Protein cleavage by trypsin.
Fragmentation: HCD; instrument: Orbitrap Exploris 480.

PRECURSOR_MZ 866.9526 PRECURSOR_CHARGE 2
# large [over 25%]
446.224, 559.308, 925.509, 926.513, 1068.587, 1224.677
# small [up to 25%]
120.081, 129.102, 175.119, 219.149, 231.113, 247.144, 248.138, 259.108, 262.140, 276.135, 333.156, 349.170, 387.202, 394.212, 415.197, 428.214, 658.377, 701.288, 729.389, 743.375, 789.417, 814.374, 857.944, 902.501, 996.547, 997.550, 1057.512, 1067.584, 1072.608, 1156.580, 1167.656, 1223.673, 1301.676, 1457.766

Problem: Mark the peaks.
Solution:
262.140,y2 +DK
349.170,y3 +S
446.224,y4 +P
559.308,y5 +L
658.377,y6 +V
789.417,y7 +M
902.501,y8 +I
1072.608,y10 +GL
1301.676,y13 +GGD
1457.766,y15 +GV
729.389,y15²⁺
276.135,b2 +QF
333.156,b3 +G
129.102,y1-H2O
428.214,y4-H2O
259.108,b2-NH3
415.197,b4-NH3
701.288,b8-NH3
814.374,b9-NH3
1057.512,b11-H2O
1156.580,b12-H2O
248.138,a2
857.944,p-H2O²⁺
120.081,imm(F)

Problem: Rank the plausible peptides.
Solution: QFGVGGDGLIMVLPSDK - 0.99
Looks chimeric with: FVFIGVAAPVPVQTER/2 at m/z 865.49, with y1 175.119, b2 247.144, b3 394.212, y8 925.509, y9 996.547, y10 1067.584, y12 1223.673